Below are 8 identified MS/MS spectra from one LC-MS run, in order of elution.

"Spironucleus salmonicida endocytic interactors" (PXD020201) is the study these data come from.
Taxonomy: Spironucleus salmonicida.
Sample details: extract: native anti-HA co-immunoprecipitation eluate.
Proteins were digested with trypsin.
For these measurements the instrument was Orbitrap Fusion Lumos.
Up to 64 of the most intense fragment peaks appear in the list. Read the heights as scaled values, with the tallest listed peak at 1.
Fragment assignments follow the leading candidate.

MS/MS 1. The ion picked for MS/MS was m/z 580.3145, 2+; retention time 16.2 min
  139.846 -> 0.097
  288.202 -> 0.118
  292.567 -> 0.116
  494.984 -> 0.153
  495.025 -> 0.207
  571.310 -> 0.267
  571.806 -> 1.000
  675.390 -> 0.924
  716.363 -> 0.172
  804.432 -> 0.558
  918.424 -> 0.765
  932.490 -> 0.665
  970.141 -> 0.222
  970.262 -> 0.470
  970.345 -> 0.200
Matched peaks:
ion	m/z
y(5)	675.39
y(6)	804.43
y(7)	932.49
precursor-H2O++	571.31
precursor-NH3++	571.81
Leading candidate: QVQEPFKQR, highly likely, 90%
Elemental formula: C51H82N16O15; Share of listed intensity explained: 58%; Species: Spironucleus salmonicida

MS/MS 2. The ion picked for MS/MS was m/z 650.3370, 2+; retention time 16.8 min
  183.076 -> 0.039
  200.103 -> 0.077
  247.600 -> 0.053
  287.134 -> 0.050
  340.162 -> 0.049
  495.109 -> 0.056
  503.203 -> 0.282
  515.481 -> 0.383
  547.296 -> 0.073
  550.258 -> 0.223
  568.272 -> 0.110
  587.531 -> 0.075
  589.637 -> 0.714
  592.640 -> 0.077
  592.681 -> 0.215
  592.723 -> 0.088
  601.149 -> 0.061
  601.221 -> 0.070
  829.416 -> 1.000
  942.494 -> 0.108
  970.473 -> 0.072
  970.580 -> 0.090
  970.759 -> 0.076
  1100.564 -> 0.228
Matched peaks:
ion	m/z
y(7)	829.42
y(8)	942.49
y(10)	1100.56
b(2)	200.10
b(3)	287.13
b(2)-NH3	183.08
b(4)-H2O	340.16
Leading candidate: AQSALPEATQQR, highly likely, 90%
Elemental formula: C53H90N18O20; Share of listed intensity explained: 36%; Species: Spironucleus salmonicida

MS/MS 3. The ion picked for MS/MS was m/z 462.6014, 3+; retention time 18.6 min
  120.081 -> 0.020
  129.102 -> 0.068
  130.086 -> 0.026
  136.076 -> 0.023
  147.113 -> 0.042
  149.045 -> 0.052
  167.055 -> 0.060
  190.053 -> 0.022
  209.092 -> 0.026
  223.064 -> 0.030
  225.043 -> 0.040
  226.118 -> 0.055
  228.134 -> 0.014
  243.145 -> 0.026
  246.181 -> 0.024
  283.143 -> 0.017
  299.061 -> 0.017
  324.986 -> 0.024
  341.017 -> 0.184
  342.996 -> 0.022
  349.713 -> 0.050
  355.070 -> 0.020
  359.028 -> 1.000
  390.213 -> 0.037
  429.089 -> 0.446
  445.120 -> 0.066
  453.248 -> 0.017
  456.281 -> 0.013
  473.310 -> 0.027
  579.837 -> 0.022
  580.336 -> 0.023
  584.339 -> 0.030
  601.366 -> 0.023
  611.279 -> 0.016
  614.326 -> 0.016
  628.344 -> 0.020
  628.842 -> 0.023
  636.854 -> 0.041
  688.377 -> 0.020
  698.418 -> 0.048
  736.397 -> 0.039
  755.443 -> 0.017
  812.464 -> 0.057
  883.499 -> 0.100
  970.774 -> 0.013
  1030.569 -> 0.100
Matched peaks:
ion	m/z
y(1)	147.11
y(2)	246.18
y(4)	473.31
y(5)	601.37
y(6)	698.42
y(6)++	349.71
y(7)	755.44
y(8)	812.46
y(9)	883.50
y(10)	1030.57
y(11)++	579.84
y(12)++	636.85
b(2)	228.13
b(7)	688.38
y(1)-H2O	129.10
y(1)-NH3	130.09
y(4)-NH3	456.28
y(5)-NH3	584.34
y(12)-NH3++	628.34
b(4)-H2O++	243.15
b(6)-NH3	614.33
internal NKF	390.21
internal PQQV	453.25
F immonium	120.08
y(11)++ iso1	580.34
y(12)-NH3++ iso1	628.84
Leading candidate: INKFAGGPQQVVK, almost certain, 99%
Elemental formula: C63H104N18O17; Share of listed intensity explained: 29%

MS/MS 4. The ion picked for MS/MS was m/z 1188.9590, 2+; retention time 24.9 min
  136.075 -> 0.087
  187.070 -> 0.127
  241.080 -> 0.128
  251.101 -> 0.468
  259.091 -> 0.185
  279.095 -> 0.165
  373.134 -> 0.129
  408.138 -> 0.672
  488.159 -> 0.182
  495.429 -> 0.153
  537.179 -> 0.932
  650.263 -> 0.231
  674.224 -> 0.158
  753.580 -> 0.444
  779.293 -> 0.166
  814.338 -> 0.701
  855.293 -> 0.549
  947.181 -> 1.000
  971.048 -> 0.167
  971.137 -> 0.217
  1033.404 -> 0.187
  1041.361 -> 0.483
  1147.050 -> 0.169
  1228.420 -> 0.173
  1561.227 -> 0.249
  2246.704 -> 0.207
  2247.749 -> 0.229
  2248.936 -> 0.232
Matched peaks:
ion	m/z
y(8)	855.29
y(10)	1041.36
b(2)	279.10
b(3)	408.14
b(4)	537.18
b(5)	650.26
b(9)-H2O	1033.40
a(2)	251.10
internal AD	187.07
internal EE-H2O	241.08
internal EE	259.09
internal ADGE	373.13
Y immonium	136.08
Leading candidate: DYEEIGQDTVADGEGEGGEEDY, highly likely, 90%
Elemental formula: C97H137N23O47; Share of listed intensity explained: 49%

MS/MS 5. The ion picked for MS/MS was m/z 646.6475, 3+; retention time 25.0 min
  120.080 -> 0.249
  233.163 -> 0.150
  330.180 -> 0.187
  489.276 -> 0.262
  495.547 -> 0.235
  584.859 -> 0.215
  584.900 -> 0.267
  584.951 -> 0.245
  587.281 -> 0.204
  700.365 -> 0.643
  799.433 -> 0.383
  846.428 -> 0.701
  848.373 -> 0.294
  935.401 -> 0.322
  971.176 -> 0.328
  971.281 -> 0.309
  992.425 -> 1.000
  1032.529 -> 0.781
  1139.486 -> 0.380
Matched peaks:
ion	m/z
y(4)	489.28
y(7)	848.37
y(8)	935.40
y(9)	992.43
y(10)	1139.49
b(5)	587.28
b(6)	700.37
b(7)	799.43
F immonium	120.08
Leading candidate: M[+15.9949]KDPVLVFGSDEDSQVR, highly likely, 90%
Elemental formula: C82H132N22O30S; Share of listed intensity explained: 52%; Species: Spironucleus salmonicida

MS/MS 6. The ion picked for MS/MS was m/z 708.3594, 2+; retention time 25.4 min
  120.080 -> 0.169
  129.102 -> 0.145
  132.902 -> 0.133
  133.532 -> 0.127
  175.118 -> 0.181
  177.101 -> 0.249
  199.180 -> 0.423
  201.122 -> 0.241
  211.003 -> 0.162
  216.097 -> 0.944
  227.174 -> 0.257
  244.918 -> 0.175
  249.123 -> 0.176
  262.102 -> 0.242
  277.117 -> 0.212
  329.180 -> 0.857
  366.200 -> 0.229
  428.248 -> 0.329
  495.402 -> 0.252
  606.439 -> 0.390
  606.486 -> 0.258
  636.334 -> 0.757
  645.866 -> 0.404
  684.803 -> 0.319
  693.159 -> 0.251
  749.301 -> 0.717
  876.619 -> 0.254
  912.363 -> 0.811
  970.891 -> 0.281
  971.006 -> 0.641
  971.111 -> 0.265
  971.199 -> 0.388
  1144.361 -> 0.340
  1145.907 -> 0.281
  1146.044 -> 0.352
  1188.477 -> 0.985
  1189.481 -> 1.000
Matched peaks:
ion	m/z
y(2)	262.10
b(2)	216.10
b(3)	329.18
b(4)	428.25
Leading candidate: SQLVINGLSNQDQ, highly likely, 90%
Elemental formula: C58H98N18O23; Share of listed intensity explained: 17%; Species: Spironucleus salmonicida

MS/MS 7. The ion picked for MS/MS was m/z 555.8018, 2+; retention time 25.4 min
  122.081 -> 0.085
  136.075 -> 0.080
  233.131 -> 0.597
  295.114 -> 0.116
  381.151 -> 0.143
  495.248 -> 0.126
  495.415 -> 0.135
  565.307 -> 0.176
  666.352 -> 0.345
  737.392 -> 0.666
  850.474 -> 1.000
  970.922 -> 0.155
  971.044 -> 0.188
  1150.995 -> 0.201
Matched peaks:
ion	m/z
y(5)	565.31
y(6)	666.35
y(7)	737.39
y(8)	850.47
a(2)	233.13
Leading candidate: M[+15.9949]IIATFSGVR, highly likely, 90%
Elemental formula: C49H83N13O14S; Share of listed intensity explained: 69%; Species: Spironucleus salmonicida

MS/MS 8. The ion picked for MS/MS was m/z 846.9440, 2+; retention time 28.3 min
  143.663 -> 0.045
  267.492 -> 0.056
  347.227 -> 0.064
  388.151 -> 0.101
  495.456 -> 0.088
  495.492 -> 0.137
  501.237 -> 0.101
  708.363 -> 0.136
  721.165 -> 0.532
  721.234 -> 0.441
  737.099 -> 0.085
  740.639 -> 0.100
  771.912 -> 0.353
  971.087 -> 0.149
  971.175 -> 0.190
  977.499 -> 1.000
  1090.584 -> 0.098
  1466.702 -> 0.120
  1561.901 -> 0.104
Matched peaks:
ion	m/z
y(6)	708.36
y(9)	977.50
y(10)	1090.58
y(14)	1466.70
Leading candidate: ILSSSDLPTAPFTTSR, highly likely, 90%
Elemental formula: C74H121N19O26; Share of listed intensity explained: 35%; Species: Spironucleus salmonicida